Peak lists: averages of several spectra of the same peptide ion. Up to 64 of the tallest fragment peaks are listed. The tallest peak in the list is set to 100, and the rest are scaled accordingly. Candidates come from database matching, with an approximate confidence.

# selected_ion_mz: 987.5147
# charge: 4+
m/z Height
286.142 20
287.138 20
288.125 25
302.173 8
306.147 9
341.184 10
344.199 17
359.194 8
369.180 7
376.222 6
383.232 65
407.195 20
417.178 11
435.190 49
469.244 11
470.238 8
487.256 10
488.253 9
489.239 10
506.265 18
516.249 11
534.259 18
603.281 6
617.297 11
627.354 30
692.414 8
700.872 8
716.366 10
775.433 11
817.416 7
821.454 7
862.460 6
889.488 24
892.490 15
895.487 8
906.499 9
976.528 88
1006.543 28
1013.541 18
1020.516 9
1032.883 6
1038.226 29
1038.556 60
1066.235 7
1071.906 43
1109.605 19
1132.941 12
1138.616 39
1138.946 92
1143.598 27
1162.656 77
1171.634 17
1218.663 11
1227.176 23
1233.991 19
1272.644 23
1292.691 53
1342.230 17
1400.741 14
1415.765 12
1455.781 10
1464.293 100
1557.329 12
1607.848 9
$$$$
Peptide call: FTGEVSLTGQPFVMEPSKTVGQLLKEHNAEVTGFIR
Probability correct: 99%
Formula: C177H280N46O54S
Bond coverage: 20 of 35
Protein match: Elongation factor Ts (tsf, P0A6P1)
Organism: Escherichia coli
Order taken from the database: F1-G3, G9-Q10, P16-V20, G21-L24, V31-R36
Peak assignments:
692.414  y6
821.454  y7
892.490  y8
1006.543  y9
1143.598  y10
1272.644  y11
1400.741  y12
700.872  y12^2+
906.499  y16^2+
1162.656  y21^2+
775.433  y21^3+
1227.176  y22^2+
1292.691  y23^2+
1342.230  y24^2+
1415.765  y25^2+
1464.293  y26^2+
976.528  y26^3+
1038.226  y28^3+
1071.906  y29^3+
1109.605  y30^3+
1138.616  y31^3+
306.147  b3
435.190  b4
534.259  b5
1020.516  b10
1218.663  y22-17^2+
1455.781  y26-17^2+
417.178  b4-18
516.249  b5-18
603.281  b6-18
716.366  b7-18
817.416  b8-18
407.195  a4
506.265  a5
286.142  int(GEV)
287.138  int(TGQ)
288.125  int(TGE)
302.173  int(SLT)
344.199  int(PFV)
359.194  int(SLTG)
1038.556  y28^3+ isotope
1138.946  y31^3+ isotope

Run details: Source organism: Escherichia coli. Note that fragmentation was by HCD.